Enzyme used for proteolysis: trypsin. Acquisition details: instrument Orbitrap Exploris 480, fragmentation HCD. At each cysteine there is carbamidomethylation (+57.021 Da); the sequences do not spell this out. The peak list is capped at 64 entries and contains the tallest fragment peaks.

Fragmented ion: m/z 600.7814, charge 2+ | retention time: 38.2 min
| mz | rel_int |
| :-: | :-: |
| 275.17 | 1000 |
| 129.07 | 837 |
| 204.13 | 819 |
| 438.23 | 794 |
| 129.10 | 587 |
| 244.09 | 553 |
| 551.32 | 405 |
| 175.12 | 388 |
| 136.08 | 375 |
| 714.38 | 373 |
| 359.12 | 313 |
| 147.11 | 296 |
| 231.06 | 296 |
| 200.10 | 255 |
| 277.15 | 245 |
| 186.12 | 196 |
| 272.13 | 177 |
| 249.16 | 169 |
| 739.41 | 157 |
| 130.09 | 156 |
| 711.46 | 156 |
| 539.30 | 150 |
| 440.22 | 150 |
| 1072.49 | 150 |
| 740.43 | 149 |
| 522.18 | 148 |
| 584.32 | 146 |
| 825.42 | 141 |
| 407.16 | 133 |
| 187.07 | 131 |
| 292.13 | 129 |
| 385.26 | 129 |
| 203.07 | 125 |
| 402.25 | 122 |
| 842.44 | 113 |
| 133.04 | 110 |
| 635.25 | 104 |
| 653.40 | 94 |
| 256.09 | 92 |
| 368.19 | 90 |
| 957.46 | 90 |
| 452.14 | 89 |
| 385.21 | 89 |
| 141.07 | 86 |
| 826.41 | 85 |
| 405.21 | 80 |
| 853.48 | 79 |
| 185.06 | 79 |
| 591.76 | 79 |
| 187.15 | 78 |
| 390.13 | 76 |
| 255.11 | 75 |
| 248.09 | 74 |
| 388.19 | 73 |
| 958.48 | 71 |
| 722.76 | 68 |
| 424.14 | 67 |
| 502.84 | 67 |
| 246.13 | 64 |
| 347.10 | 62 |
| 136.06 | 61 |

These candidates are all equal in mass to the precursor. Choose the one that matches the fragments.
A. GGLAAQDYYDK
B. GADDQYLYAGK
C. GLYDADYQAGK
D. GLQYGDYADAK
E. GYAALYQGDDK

Selected: B, GADDQYLYAGK. Matched b and y ion counts: 1 for A, 12 for B, 3 for C, 1 for D and 2 for E.

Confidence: firm
Peaks accounted for: y1 (147.11), y2 (204.13), y3 (275.17), y4 (438.23), y5 (551.32), y6 (714.38), y7 (842.44), y8 (957.46), y9 (1072.49), b2 (129.07), b3 (244.09), b4 (359.12), y1-H2O (129.10), y1-NH3 (130.09), y2-H2O (186.12), int AD (187.07), int DD-CO (203.07), int DD (231.06), int YL-CO (249.16), int YL (277.15), int QY (292.13), int QYL (405.21), int DQY (407.16), int YLY (440.22), int DDQY (522.18), imm. Y (136.08)